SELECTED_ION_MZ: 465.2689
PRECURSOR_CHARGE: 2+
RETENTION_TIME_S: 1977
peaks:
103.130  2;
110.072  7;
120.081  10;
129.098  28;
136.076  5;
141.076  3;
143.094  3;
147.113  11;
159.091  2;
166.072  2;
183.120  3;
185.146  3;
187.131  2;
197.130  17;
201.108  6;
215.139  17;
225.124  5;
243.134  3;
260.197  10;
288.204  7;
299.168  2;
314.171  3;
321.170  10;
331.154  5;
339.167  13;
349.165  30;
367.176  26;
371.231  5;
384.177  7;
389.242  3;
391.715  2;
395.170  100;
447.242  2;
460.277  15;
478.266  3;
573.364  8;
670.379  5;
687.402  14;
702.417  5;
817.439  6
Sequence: ELNLAELK
P(correct): 0.99
Mods: none
Monoisotopic mass: 928.5229 Da
Mass error: +0.3 ppm
Intensity explained: 27%
Bond coverage: 6 of 7
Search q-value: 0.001
Observed mass: 928.523 Da
Residues the ladder does not order: E1-L2
What each peak is:
* 147.113 = y1
* 215.139 = a2
* 225.124 = b2-H2O
* 243.134 = b2
* 260.197 = y2
* 314.171 = int LAE
* 339.167 = b3-H2O
* 371.231 = y3-H2O
* 389.242 = y3
* 460.277 = y4
* 573.364 = y5
* 670.379 = y6-NH3
* 687.402 = y6

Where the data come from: Digestion enzyme: trypsin.